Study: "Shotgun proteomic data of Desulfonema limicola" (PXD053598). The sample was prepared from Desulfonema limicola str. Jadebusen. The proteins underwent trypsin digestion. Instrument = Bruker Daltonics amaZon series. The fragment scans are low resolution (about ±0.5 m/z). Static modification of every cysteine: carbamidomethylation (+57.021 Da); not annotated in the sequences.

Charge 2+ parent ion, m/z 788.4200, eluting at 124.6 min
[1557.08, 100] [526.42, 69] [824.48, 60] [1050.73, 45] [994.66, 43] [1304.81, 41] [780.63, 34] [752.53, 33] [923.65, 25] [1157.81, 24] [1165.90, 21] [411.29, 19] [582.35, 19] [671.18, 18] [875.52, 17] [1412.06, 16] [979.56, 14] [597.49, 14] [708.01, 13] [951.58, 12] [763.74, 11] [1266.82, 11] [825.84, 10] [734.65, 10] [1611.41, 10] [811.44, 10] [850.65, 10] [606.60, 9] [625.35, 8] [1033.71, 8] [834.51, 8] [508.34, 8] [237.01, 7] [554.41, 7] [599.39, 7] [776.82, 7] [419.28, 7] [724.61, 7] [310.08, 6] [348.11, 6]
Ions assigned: {"411.29": "y(3)", "526.42": "y(4)", "597.49": "y(5)", "824.48": "y(7)", "923.65": "y(8)", "994.66": "y(9)", "1157.81": "y(10)", "419.28": "b(4)", "582.35": "b(5)", "752.53": "b(7)", "979.56": "b(9)", "1050.73": "b(10)", "1165.90": "b(11)", "1266.82": "b(12)", "508.34": "y(4)-H2O", "734.65": "b(7)-H2O", "1033.71": "b(10)-NH3", "554.41": "a(5)", "625.35": "a(6)", "724.61": "a(7)"}
What it could be:
1. YALAYAVNLADTYK, probability 99%
Modified residues: none; Monoisotopic mass: 1574.7981 Da; Precursor mass error: +17.4 ppm; Cleavages seen: 8 of 13; Source protein: Universal stress protein A (upsA, A0A975B5R6); Residues: 23-36; Protein's organism: Desulfonema limicola; Stretches of unproven order: Y1-A4, N8-L9, Y13-K14